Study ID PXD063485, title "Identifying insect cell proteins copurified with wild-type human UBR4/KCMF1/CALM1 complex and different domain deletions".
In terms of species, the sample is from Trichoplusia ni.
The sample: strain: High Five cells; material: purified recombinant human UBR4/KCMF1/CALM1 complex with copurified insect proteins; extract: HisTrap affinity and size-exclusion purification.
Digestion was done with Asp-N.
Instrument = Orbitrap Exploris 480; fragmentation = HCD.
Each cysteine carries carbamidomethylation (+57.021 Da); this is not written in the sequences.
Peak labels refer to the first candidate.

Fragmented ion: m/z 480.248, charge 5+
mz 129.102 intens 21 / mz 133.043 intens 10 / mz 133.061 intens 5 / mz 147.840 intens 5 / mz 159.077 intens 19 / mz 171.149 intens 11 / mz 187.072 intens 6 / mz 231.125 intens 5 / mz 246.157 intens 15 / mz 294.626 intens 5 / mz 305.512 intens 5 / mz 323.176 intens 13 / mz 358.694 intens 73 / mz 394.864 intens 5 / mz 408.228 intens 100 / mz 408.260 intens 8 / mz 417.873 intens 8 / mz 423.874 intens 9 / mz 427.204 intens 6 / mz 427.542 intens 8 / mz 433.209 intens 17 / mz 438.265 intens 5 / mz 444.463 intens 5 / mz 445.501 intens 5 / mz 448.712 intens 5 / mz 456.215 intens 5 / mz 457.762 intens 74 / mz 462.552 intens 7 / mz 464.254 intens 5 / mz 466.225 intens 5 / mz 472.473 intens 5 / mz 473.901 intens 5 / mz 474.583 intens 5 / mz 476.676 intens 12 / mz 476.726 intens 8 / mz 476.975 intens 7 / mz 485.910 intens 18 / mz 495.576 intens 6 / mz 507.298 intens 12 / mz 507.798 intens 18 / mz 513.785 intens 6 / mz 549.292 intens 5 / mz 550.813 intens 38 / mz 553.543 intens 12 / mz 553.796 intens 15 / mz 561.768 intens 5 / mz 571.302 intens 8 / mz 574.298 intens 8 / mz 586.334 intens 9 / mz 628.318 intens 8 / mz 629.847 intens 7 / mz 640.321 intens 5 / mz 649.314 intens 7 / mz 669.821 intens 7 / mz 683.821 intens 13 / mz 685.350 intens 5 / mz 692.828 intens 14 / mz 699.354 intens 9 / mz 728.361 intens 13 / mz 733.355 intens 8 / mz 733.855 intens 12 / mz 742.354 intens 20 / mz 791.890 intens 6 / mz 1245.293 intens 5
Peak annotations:
- 246.157: y2
- 323.176: y6^2
- 358.694: y7^2
- 408.228: y8^2
- 457.762: y9^2
- 305.512: y9^3
- 507.298: y10^2
- 550.813: y11^2
- 586.334: y12^2
- 629.847: y13^2
- 187.072: b2
- 649.314: b11^2
- 433.209: b11^3
- 692.828: b12^2
- 742.354: b13^2
- 791.890: b14^2
- 571.302: y5-17
- 628.318: y6-17
- 699.354: y7-17
- 561.768: b9-17^2
- 683.821: b12-18^2
- 733.355: b13-18^2
- 733.855: b13-17^2
- 159.077: a2
- 133.043: C(cam) immonium
Rank 1: DACKNERKHSASVVVAGGREAR (0.90)
Calculated mass: 2396.2091 Da; Protein: AT-rich interactive domain-containing protein 4A isoform X2 (LOC113504862, A0A7E5WQX1); Location: 1513-1534; Organism: Trichoplusia ni; Measured neutral mass: 2396.204 Da; Stretches of unproven order: D1-A2, C3-H9, G17-E20, A21-R22